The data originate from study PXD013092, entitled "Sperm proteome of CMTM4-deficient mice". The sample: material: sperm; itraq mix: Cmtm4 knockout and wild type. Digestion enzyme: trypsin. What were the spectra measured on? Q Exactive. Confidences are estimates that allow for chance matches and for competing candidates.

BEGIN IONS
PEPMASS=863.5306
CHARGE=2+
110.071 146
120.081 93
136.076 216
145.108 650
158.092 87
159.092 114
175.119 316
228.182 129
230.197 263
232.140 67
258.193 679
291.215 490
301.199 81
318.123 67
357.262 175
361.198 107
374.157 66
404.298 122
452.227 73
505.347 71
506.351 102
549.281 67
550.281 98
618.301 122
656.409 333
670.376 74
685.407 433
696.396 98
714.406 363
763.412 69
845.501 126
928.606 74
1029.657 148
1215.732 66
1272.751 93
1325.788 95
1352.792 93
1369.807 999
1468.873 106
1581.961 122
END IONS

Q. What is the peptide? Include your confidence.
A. (itraq4)-LVPGWTK(itraq4)PITIGR
Posterior probability: 99%

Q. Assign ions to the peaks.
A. 1369.807: y_11, 258.193: b_1, 145.108: cleaved tag, 685.407: y_11 2+, 714.406: internal-PGWTK(itraq4), 656.409: y_6, 175.119: y_1, 230.197: a_1, 357.262: b_2, 1029.657: y_8, 159.092: Imm-W, 1468.873: y_12, 1272.751: y_10, 1352.792: y_11-NH3, 158.092: y_1-NH3, 928.606: y_7, 232.140: y_2, 1215.732: y_9